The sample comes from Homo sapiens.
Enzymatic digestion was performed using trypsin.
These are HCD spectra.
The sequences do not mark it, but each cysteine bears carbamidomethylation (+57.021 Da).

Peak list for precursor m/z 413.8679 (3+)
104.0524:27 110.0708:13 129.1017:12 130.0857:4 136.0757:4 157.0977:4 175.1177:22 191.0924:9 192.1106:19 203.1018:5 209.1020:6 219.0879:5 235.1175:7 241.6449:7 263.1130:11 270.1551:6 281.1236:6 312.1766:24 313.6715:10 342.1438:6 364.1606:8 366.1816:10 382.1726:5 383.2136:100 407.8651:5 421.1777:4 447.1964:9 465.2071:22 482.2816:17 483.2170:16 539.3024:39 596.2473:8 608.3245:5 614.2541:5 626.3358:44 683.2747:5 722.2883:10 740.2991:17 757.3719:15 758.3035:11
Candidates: {"[Acetyl]-THTTMSGVAHR": 0.99}
Monoisotopic mass: 1238.5826 Da; Precursor mass error: -0.6 ppm; Share of listed intensity explained: 91%; Bond coverage: 10 of 10; Organism: Homo sapiens; Measured neutral mass: 1238.582 Da; Residues whose order the peaks leave open: none
Annotated peaks: 383.2136 y_3+ | 626.3358 y_6+ | 539.3024 y_5+ | 104.0524 imm. M | 312.1766 y_2+ | 175.1177 y_1+ | 465.2071 b_4-H2O+ | 192.1106 y_3++ | 740.2991 b_7-H2O+ | 482.2816 y_4+ | 483.2170 b_4+ | 757.3719 y_7+ | 110.0708 imm. H | 129.1017 internal GV-CO | 263.1130 b_2-H2O+ | 758.3035 b_7+ | 366.1816 y_10+++ | 313.6715 y_6++ | 364.1606 b_3-H2O+ | 596.2473 b_5-H2O+ | 241.6449 y_4++ | 270.1551 y_5++ | 281.1236 b_2+ | 342.1438 b_6-H2O++ | 209.1020 internal AH | 683.2747 b_6-H2O+ | 382.1726 b_3+ | 407.8651 precursor-H2O+++ | 203.1018 internal TT | 614.2541 b_5+ | 608.3245 y_6-H2O+ | 157.0977 internal GV